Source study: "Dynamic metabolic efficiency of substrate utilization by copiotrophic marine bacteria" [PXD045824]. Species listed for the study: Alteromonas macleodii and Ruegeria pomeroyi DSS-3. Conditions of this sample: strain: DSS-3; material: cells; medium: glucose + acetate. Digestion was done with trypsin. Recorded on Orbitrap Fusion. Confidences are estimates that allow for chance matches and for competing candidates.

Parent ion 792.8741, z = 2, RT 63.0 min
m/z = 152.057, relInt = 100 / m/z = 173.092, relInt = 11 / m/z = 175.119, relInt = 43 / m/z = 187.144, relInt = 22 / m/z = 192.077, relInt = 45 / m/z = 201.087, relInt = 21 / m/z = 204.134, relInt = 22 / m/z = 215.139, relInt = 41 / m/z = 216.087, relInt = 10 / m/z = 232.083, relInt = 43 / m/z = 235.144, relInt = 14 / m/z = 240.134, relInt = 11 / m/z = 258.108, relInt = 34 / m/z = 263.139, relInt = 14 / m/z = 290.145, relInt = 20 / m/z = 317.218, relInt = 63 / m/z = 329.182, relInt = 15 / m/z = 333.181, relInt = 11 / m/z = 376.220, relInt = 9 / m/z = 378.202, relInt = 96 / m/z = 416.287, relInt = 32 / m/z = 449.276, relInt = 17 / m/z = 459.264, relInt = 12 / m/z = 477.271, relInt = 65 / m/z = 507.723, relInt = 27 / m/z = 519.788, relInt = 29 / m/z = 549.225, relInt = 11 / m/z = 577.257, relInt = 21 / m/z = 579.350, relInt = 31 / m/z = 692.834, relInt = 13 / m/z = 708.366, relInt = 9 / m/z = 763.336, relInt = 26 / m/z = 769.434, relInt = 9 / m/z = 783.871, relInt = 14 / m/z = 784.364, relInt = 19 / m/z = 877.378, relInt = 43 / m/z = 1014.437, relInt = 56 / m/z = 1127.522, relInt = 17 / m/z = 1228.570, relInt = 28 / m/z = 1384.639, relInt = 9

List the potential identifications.
AEGVTLHNWSAEDR (0.99)

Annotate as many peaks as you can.
175.119  y1 +R
290.145  y2 +D
577.257  y5 +SAE
763.336  y6 +W
877.378  y7 +N
1014.437  y8 +H
507.723  y8^2
1127.522  y9 +L
1228.570  y10 +T
692.834  y12^2 +GV
201.087  b2 +AE
258.108  b3 +G
708.366  b7
173.092  a2
783.871  prec-H2O^2
784.364  prec-NH3^2